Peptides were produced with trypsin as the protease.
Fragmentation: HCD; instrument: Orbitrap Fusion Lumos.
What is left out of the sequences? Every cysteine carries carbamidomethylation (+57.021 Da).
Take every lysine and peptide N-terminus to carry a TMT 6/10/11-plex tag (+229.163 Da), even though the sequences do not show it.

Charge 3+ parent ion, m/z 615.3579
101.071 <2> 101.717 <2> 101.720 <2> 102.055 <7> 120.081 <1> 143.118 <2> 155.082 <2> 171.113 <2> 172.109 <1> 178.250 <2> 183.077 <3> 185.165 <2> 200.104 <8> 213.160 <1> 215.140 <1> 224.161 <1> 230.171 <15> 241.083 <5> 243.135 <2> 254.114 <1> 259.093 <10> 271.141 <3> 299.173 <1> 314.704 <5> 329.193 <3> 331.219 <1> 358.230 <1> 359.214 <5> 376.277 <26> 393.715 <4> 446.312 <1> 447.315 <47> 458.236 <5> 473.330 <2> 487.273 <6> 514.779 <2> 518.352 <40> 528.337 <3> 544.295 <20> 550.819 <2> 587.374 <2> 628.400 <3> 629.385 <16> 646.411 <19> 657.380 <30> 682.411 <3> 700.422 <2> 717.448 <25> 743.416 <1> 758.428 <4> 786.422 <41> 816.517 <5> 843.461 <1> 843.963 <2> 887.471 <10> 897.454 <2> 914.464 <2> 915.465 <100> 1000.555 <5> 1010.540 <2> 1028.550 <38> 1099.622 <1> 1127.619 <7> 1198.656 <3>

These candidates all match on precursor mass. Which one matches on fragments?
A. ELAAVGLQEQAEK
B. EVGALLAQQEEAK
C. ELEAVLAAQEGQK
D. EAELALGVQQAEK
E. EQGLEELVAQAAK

E, namely EQGLEELVAQAAK. In terms of matched b and y ions, the counts are 3 for A, 5 for B, 3 for C, 3 for D and 16 for E.

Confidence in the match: 99%
Ions assigned:
immonium Q	101.071
immonium E	102.055
int(GL-28)	143.118
int(GL)	171.113
int(AQ-28)	172.109
int(LV-28)	185.165
int(AQ)	200.104
int(LV)	213.160
int(LE-28)	215.140
y2^2	224.161
tag ion	230.171
int(EE-18)	241.083
int(LE)	243.135
int(EE)	259.093
int(AQA)	271.141
int(QGL)	299.173
a1	331.219
b1	359.214
y1	376.277
y2	447.315
b2	487.273
y3	518.352
b3	544.295
y4-18	628.400
y4-17	629.385
y4	646.411
b4	657.380
y5-17	700.422
y5	717.448
a5	758.428
b5	786.422
y6	816.517
a6	887.471
b6-18	897.454
b6	915.465
a7	1000.555
b7-18	1010.540
b7	1028.550
a8	1099.622
b8	1127.619
b9	1198.656